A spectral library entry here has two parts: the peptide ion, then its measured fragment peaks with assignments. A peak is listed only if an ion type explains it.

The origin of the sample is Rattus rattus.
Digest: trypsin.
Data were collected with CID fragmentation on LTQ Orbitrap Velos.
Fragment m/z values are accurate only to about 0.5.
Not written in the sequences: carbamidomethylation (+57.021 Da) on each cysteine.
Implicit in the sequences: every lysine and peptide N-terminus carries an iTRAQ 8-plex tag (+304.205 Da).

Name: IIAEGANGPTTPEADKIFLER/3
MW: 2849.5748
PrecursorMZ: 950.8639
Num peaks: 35
417.3 13 y3
418.3 63 b1
419.4 10 b1 M+1
531.4 35 b2
532.4 10 b2 M+1
555.5 34 y6^2
564.3 22 y4
602.5 23 b3
648.5 11 y8^2
677.5 11 y5
731.5 32 b4
732.5 15 b4 M+1
761.7 39 y10^2
788.5 15 b5
859.6 26 b6
860.7 10 b6 M+1
911.0 15 y13^2
973.7 23 b7
974.5 10 b7 M+1
996.8 17 y15^2
1030.6 29 b8
1031.8 18 b8 M+1
1060.5 21 y17^2
1109.7 31 y6
1110.8 14 y6 M+1
1125.4 18 y18^2
1160.9 39 y19^2
1217.4 100 y20^2
1224.7 11 y7
1295.8 13 y8
1339.0 14 b20^2
1521.8 61 y10
1522.8 44 y10 M+1
1741.8 13 b15
1742.8 12 b15 M+1
Probability: 99%